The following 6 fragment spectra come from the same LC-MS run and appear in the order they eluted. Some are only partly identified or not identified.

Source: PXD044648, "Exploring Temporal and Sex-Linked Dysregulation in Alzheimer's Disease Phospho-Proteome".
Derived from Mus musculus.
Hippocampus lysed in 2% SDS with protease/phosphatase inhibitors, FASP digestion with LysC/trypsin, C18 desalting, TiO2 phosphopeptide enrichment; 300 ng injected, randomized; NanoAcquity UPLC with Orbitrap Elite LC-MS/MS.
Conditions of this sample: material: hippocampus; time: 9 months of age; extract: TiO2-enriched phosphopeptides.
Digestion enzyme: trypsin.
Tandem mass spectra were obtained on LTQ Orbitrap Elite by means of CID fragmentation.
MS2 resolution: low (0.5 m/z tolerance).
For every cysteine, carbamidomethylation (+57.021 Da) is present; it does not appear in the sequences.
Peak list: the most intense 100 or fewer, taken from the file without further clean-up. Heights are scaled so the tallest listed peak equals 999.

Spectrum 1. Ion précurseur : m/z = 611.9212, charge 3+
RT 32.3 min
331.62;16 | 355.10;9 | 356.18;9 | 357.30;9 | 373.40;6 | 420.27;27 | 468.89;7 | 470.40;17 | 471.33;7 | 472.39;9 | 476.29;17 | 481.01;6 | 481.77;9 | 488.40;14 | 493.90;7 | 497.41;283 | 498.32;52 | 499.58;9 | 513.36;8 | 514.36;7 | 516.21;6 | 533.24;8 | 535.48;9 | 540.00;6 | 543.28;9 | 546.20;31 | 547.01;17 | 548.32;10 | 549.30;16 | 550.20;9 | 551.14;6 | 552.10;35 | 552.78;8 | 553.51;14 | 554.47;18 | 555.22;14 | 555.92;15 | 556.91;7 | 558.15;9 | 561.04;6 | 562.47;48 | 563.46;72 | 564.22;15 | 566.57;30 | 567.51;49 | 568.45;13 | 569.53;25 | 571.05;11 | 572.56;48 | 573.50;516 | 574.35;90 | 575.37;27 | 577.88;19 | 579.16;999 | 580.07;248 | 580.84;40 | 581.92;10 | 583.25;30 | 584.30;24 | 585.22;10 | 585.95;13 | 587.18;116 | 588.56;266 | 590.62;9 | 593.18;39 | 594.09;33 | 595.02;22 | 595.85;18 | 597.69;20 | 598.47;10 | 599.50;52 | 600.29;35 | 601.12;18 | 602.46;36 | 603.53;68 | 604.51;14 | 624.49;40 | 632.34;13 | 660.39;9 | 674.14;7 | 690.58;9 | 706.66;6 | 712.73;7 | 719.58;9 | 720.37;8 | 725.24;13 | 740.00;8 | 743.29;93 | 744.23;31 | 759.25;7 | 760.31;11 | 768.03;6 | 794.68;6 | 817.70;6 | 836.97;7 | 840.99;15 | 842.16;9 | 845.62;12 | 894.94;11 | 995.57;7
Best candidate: NS[Phospho]IQWKGVGPGCNT[Phospho]R
Match confidence: 90%
Molecular formula: C70H114N24O28P2S
Explained intensity: 35%
Protein: Transcription factor E2F4 (E2f4, Q8R0K9)
Residues: 77-91
Assigned peaks:
497.41  b8²⁺
563.46  y10²⁺
579.16  parent-H3PO4³⁺
743.29  y7-H3PO4
744.23  y7-H3PO4 M+1

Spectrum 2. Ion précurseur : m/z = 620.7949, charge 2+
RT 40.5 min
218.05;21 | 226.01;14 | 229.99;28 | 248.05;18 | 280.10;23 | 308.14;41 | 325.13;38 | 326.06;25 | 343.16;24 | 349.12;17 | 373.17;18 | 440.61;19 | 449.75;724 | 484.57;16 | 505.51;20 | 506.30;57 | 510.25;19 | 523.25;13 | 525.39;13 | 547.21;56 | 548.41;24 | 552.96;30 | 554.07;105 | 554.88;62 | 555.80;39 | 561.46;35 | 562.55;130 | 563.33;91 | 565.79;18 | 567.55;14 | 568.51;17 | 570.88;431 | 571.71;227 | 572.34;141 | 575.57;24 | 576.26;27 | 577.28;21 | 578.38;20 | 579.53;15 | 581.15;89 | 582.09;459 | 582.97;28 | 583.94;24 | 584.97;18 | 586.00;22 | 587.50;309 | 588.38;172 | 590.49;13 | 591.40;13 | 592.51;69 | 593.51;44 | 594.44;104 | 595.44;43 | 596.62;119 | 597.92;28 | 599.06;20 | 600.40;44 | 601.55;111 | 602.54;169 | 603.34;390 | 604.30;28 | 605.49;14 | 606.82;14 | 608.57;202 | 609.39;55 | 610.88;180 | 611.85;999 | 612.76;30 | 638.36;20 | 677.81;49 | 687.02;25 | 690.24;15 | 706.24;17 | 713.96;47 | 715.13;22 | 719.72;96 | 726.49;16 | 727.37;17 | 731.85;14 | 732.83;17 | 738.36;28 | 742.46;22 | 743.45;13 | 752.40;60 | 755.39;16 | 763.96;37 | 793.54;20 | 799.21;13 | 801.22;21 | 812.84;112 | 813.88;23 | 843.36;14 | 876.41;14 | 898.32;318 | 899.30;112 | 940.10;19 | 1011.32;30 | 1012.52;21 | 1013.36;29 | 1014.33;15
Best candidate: QTLPSS[Phospho]PTTTK
Match confidence: 85%
Other contenders: QTLPS[Phospho]SPTTTK (5%)
Same sequence; the site is what is uncertain.
Molecular formula: C49H86N13O22P
Explained intensity: 30%
Protein: RNA-binding protein Nova-1 (Nova1, Q9JKN6)
Residues: 149-159
Assigned peaks (best match):
325.13  b3-H2O
343.16  b3
449.75  y8²⁺
547.21  y5
548.41  y5 M+1
611.85  parent-H2O²⁺
801.22  y7
898.32  y8
899.30  y8 M+1

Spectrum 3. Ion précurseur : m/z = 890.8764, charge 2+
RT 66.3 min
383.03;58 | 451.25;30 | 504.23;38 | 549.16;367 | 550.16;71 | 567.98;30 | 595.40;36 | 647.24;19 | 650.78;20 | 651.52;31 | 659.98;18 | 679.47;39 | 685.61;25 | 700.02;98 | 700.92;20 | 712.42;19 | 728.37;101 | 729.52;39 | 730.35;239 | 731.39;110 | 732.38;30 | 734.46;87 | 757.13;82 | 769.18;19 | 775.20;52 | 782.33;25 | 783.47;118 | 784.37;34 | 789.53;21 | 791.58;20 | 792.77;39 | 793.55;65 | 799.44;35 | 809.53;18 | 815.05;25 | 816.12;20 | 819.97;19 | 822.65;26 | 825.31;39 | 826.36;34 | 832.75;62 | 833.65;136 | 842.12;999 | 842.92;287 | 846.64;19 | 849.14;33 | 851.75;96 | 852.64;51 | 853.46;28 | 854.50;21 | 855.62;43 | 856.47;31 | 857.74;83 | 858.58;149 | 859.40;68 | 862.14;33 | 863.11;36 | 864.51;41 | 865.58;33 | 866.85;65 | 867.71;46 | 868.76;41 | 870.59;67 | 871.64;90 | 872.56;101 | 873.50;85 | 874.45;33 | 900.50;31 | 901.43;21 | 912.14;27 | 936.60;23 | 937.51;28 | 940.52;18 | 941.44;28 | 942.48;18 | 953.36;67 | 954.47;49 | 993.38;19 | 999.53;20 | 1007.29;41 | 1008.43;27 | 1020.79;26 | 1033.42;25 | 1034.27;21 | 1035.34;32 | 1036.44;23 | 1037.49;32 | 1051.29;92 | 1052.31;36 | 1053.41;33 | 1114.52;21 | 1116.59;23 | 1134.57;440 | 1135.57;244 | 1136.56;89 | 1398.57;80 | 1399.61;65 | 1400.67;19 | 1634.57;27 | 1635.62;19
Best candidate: SQS[Phospho]PS[Phospho]PPPLPEDLEK
Match confidence: 95%
Molecular formula: C71H115N17O32P2
Explained intensity: 51%
Protein: Apoptotic chromatin condensation inducer in the nucleus (Acin1, Q9JIX8)
Residues: 387-401
Assigned peaks:
383.03  b3
504.23  y4
549.16  b5-H3PO4
550.16  b5-H3PO4 M+1
700.02  y12²⁺
730.35  y6
731.39  y6 M+1
734.46  y13-H3PO4²⁺
783.47  y13²⁺
825.31  y7-H2O
842.12  parent-H3PO4²⁺
953.36  b9-H3PO4
954.47  b9-H3PO4 M+1
1033.42  b9-H2O
1037.49  y9
1051.29  b9
1052.31  b9 M+1
1116.59  y10-H2O
1134.57  y10
1135.57  y10 M+1
1398.57  y12
1399.61  y12 M+1
1634.57  b14
1635.62  b14 M+1

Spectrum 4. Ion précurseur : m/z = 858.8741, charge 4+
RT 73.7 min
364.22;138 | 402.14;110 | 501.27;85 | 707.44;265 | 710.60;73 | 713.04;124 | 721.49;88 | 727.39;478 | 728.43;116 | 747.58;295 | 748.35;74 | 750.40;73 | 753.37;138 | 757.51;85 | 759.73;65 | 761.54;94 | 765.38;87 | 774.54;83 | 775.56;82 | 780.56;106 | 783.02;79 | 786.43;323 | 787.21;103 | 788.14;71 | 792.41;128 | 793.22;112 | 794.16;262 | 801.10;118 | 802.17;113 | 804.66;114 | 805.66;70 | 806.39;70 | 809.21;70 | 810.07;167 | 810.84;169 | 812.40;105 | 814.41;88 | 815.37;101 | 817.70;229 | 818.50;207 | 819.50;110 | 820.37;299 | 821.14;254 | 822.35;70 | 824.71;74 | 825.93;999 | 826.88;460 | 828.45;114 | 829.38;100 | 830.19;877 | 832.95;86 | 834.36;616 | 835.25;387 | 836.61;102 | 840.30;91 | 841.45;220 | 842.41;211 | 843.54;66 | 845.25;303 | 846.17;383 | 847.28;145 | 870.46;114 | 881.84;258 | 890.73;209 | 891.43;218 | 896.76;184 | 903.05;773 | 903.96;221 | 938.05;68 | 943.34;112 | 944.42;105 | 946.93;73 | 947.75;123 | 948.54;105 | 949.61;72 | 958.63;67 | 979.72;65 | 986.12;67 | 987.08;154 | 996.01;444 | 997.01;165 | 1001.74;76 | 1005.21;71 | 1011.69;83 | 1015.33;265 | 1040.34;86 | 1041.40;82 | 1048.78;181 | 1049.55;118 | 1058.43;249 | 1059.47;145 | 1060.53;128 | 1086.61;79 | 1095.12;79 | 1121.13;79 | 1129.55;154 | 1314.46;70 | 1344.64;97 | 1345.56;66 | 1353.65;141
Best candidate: LDGETAS[Phospho]DSES[Phospho]RAETAPLPTSVDDTPEVLNR
Match confidence: 20%
Other contenders: LDGET[Phospho]ASDSES[Phospho]RAETAPLPTSVDDTPEVLNR (15%); LDGETAS[Phospho]DS[Phospho]ESRAETAPLPTSVDDTPEVLNR (15%); LDGET[Phospho]ASDS[Phospho]ESRAETAPLPTSVDDTPEVLNR (10%)
Same sequence; the site is what is uncertain.
Assigned peaks (best match):
402.14  y3
501.27  y4
727.39  y6
728.43  y6 M+1
806.39  b15-H3PO4²⁺
828.45  y7
834.36  parent-H3PO4⁴⁺
890.73  b16²⁺ or b17-H3PO4²⁺
943.34  y8
946.93  b18-H3PO4²⁺
996.01  b18²⁺
1058.43  y9
1059.47  y9 M+1
1095.12  b20²⁺
1353.65  b25²⁺

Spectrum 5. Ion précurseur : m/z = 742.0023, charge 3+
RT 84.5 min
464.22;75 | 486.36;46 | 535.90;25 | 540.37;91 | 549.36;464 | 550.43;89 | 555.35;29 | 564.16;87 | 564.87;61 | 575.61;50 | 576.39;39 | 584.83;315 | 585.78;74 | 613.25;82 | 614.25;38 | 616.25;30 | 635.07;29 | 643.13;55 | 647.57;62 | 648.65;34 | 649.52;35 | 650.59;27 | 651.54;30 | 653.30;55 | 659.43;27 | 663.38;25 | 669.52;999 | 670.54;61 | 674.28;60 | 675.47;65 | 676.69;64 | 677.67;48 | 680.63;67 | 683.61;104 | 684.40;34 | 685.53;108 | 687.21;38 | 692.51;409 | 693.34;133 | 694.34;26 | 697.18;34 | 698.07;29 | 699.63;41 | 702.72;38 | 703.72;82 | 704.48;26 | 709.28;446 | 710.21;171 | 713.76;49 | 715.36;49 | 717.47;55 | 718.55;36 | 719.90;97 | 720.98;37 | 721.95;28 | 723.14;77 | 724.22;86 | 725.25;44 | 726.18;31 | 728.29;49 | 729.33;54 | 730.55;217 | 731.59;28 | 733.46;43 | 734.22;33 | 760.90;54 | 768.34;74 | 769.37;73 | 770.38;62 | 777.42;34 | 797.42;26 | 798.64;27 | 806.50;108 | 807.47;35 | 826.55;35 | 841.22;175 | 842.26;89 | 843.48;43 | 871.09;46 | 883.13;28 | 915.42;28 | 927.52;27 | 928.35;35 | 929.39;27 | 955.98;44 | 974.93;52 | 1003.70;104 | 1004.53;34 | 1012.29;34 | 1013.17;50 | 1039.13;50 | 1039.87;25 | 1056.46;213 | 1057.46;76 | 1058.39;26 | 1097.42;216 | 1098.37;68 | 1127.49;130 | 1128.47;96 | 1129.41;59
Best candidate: LSPWEDLSQAPTMDS[Phospho]PLEK
Match confidence: 98%
Molecular formula: C94H147N22O36PS
Explained intensity: 41%
Protein: Phospholipid phosphatase-related protein type 2 (Plppr2, Q8VCY8)
Residues: 298-316
Assigned peaks:
540.37  y9-H2O²⁺
549.36  y9²⁺
564.16  b10²⁺
584.83  y10²⁺
613.25  b5
614.25  b5 M+1
653.30  y5
692.51  y12²⁺
709.28  parent-H3PO4³⁺
719.90  b13-H2O²⁺
728.29  b6
768.34  y6
806.50  y14²⁺
841.22  b7
842.26  b7 M+1
928.35  b8
1056.46  b9
1057.46  b9 M+1
1097.42  y9
1098.37  y9 M+1
1127.49  b10
1128.47  b10 M+1

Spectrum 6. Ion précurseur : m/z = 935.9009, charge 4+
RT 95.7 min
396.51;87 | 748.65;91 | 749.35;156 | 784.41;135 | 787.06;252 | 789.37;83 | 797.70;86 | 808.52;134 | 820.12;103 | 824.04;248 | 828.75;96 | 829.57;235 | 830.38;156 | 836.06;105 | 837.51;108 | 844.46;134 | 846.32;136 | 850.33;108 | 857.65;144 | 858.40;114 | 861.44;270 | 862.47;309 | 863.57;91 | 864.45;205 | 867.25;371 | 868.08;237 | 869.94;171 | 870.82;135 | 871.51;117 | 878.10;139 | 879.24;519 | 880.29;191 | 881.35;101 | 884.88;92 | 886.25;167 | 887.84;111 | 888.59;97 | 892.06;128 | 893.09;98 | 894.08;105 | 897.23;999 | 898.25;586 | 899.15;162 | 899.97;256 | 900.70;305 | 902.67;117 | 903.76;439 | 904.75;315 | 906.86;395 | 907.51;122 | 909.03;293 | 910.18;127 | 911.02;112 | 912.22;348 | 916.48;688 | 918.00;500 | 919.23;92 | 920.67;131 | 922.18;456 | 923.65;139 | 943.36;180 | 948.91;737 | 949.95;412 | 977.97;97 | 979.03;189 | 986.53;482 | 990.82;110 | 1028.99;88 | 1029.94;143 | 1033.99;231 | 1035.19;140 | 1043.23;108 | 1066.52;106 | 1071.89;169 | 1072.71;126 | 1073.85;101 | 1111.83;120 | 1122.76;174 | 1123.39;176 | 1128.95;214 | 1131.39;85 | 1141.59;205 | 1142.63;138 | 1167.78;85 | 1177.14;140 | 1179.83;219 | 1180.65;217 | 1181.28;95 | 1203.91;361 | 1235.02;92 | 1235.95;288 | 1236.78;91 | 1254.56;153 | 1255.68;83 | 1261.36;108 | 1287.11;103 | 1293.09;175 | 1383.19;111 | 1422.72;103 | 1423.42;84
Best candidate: LGGSVLEQIPFLQNCEDEDS[Phospho]DEDDELDSVQHK
Match confidence: 50%
Other contenders: LGGSVLEQIPFLQNCEDEDSDEDDELDS[Phospho]VQHK (40%)
Same sequence; the site is what is uncertain.
Protein: Striatin-4 (Strn4, P58404)
Residues: 257-288
Assigned peaks (best match):
784.41  b8
916.48  y22³⁺
948.91  y23³⁺
986.53  y24³⁺
1141.59  b11
1142.63  b11 M+1
1179.83  y19²⁺
1254.56  b12
1255.68  b12 M+1
1287.11  b23-H3PO4²⁺
1422.72  y23²⁺